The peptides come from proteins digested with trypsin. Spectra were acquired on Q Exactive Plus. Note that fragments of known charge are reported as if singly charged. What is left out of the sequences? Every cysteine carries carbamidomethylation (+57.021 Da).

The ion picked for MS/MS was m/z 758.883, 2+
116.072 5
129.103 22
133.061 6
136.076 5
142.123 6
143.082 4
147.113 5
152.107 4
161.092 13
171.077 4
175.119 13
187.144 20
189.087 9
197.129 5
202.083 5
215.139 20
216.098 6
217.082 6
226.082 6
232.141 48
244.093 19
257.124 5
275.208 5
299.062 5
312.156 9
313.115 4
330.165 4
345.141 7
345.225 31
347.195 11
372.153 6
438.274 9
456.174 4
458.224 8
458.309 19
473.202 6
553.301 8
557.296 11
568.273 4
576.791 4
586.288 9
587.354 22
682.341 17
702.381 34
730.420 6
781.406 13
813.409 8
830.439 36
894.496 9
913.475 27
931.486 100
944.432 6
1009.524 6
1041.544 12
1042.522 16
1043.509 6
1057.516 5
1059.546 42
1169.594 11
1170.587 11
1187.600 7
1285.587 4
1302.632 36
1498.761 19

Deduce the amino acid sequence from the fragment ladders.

The precursor m/z of 758.883 at charge 2+ translates to a neutral mass of 1515.751 Da.

Here is the y series, read from the C-terminus and starting from water plus a proton (19.018):
y1 175.119: +156.101 = R
y2 232.141: +57.022 = G
y3 345.225: +113.084 = L/I
y4 458.309: +113.084 = L/I
y5 587.354: +129.045 = E
y6 702.381: +115.027 = D
y7 830.439: +128.058 = Q
y8 931.486: +101.047 = T
y9 1059.546: +128.060 = Q
y10 1187.600: +128.054 = Q
y11 1302.632: +115.032 = D
MH+ exceeds the last y ion by 214.13, corresponding to possibly L/I + T (order not shown)

We read the b series from the N-terminus, starting from a proton (1.007):
b2 215.139: +214.132 = possibly L/I + T (order not shown)
b3 330.165: +115.026 = D
b4 458.224: +128.059 = Q
b5 586.288: +128.064 = Q

So far the sequence reads <gap 214.132>DQQTQDELLGR, with masses in place of the unread parts. Any L could be I.

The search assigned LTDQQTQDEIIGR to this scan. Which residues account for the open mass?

214.132: LT, 214.132 by calculation
Calculated mass 1515.753 Da; observed 1515.751 Da.

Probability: 0.99
Peak assignments: y1+ (175.119), a2+ (187.144), int(TD-CO) (189.087), b2-H2O+ (197.129), b2+ (215.139), int(DQ-CO) (216.098), int(TD) (217.082), y2+ (232.141), int(DQ) (244.093), int(QQ) (257.124), b3-H2O+ (312.156), b3+ (330.165), int(TDQ) (345.141), y3+ (345.225), int(DQQ) (372.153), b4+ (458.224), y4+ (458.309), int(TDQQ) (473.202), b5-H2O+ (568.273), b5+ (586.288), y5+ (587.354), y6+ (702.381), y7-NH3+ (813.409), y7+ (830.439), y8-H2O+ (913.475), y8+ (931.486), y9-H2O+ (1041.544), y9-NH3+ (1042.522), y9+ (1059.546), y10-H2O+ (1169.594), y10-NH3+ (1170.587), y10+ (1187.600), y11+ (1302.632)